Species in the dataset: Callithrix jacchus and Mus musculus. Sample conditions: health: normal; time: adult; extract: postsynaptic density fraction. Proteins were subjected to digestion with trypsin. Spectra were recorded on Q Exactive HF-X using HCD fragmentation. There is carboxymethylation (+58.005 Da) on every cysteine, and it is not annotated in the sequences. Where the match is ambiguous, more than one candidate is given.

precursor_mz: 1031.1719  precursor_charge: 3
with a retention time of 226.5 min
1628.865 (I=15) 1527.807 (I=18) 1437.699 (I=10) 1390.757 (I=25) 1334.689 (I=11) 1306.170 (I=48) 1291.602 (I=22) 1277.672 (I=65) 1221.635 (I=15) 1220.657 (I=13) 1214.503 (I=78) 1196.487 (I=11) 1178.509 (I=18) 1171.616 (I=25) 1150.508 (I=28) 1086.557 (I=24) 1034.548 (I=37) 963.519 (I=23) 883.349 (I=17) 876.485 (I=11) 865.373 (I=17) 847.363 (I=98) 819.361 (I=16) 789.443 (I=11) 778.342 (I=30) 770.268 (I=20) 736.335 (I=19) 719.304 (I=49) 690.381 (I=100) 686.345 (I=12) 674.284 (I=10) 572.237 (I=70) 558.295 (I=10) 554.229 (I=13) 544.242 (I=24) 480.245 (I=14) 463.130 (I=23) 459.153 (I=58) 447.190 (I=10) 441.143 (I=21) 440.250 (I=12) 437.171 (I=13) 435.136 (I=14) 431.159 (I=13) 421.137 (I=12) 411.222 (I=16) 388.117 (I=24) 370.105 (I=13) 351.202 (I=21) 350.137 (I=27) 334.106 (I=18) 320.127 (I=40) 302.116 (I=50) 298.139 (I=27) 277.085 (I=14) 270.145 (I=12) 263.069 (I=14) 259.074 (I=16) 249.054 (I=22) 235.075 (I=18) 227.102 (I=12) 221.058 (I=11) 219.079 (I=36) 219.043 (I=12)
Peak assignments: [(351.202, "y3"), (480.245, "y4"), (690.381, "y6"), (789.443, "y7"), (876.485, "y8"), (963.519, "y9"), (1034.548, "y10"), (1220.657, "y12"), (1277.672, "y13"), (1390.757, "y14"), (1527.807, "y15"), (1628.865, "y16"), (1086.557, "y21^2+"), (1171.616, "y23^2+"), (1306.170, "y26^2+"), (219.079, "b2"), (320.127, "b3"), (302.116, "b3-H2O"), (463.130, "b4-H2O"), (270.145, "internal PAT"), (431.159, "internal TCPA"), (440.250, "internal PATGI")]
Peptide: SMTCPATGISEDVLTHIGSVASSVPLEGFK, 0.99
Calculated mass: 3090.4890 Da | Precursor error: +1.6 ppm | Share of listed intensity explained: 40% | Species: Callithrix jacchus